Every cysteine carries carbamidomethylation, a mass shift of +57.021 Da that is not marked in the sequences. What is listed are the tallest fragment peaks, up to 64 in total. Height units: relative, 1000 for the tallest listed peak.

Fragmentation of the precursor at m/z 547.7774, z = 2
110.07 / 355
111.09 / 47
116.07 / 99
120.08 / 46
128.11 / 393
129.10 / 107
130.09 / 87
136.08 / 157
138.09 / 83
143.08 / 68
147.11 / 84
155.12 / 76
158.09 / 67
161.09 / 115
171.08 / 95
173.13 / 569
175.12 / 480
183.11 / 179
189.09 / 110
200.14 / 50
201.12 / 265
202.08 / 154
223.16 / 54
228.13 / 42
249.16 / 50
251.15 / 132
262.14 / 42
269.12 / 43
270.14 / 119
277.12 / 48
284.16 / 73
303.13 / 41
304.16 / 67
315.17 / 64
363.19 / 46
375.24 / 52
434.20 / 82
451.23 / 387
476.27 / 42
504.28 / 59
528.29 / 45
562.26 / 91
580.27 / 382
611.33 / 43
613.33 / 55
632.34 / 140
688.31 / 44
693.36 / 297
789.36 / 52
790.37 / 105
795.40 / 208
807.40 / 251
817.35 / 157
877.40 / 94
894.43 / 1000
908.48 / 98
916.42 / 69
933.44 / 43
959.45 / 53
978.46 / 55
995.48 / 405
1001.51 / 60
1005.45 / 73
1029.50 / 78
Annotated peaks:
- 120.08: imm(F)
- 158.09: y1-NH3
- 161.09: int. TS-CO
- 171.08: int. TS-H2O
- 173.13: a2
- 175.12: y1
- 183.11: b2-H2O
- 189.09: int. TS
- 200.14: int. NL-CO
- 201.12: b2
- 202.08: int. SN
- 228.13: int. NL
- 270.14: b3-H2O
- 277.12: int. EF
- 303.13: int. TSN
- 304.16: y2
- 315.17: int. SNL
- 434.20: y3-NH3
- 451.23: y3
- 562.26: y4-H2O
- 580.27: y4
- 693.36: y5
- 790.37: y6-NH3
- 807.40: y6
- 877.40: y7-NH3
- 894.43: y7
- 978.46: y8-NH3
- 995.48: y8
Possible identities:
#1 VTSNLEFER	99%
Monoisotopic mass: 1093.5404 Da
Bonds covered: 8 of 8
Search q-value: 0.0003
Organism: Spodoptera frugiperda

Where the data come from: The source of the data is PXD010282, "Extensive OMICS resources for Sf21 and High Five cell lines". Species in the dataset: Spodoptera frugiperda and Trichoplusia ni. The proteins had been digested by trypsin. Peaks come from MaxQuant's processed lists, in which most multiply charged fragments are given as 1+.